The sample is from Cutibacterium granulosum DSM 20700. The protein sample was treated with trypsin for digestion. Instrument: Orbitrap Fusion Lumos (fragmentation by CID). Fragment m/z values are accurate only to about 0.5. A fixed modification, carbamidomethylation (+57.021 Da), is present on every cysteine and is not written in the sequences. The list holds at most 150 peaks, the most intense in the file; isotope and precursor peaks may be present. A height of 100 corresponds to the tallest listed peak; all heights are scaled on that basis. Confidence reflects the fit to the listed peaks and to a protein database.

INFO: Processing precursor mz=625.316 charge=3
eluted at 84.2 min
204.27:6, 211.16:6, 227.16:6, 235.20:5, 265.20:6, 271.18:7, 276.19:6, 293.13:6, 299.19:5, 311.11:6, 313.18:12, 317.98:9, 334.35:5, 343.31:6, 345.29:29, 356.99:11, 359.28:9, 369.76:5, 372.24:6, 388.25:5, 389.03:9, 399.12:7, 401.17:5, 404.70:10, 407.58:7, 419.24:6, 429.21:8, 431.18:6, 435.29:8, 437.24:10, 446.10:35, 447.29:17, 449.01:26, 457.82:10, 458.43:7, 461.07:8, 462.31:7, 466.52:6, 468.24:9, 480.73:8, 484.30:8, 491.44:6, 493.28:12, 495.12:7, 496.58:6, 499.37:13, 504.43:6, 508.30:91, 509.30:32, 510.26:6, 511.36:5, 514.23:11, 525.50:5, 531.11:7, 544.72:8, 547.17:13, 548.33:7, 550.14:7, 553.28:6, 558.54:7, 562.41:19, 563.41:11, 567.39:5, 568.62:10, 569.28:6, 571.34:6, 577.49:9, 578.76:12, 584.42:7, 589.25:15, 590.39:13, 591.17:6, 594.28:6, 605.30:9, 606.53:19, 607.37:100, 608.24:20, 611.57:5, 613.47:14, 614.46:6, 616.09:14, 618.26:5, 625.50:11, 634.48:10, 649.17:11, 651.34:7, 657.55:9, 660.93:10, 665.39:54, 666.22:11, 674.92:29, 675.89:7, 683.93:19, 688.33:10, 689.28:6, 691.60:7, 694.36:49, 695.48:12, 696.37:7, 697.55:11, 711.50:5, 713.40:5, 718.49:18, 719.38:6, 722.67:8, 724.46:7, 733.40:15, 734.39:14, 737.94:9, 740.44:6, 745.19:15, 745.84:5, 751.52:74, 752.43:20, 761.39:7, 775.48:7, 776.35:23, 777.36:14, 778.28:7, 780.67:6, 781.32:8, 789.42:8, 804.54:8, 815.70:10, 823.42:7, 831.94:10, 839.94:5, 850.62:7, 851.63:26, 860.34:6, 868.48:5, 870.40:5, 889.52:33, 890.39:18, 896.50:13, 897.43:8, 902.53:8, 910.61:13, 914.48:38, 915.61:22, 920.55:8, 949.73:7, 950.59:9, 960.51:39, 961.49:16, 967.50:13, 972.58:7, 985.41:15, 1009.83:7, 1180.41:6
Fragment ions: 345.29: y3 | 508.30: y4 | 607.37: y5 | 694.36: y6 | 751.52: y7 | 914.48: y8 | 457.82: y8++ | 493.28: y9++ | 446.10: b4 | 776.35: b7 | 889.52: b8 | 960.51: b9 | 480.73: b9++ | 562.41: b10++ | 634.48: b12++ | 683.93: b13++ | 733.40: y7-H2O | 227.16: b2-NH3 | 429.21: b4-NH3 | 688.33: b6-NH3 | 509.30: y4 M+1 | 608.24: y5 M+1 | 695.48: y6 M+1 | 752.43: y7 M+1 | 777.36: b7 M+1 | 890.39: b8 M+1 | 915.61: y8 M+1 | 961.49: b9 M+1
ID: KDMAMQAIAYGSVYVAR
Match probability: 0.99
Chemical formula: C82H132N22O24S2
Monoisotopic mass: 1872.9226 Da
Bond coverage: 9 of 16
Residues the ladder does not order: K1-A4, M5-A7, V15-R17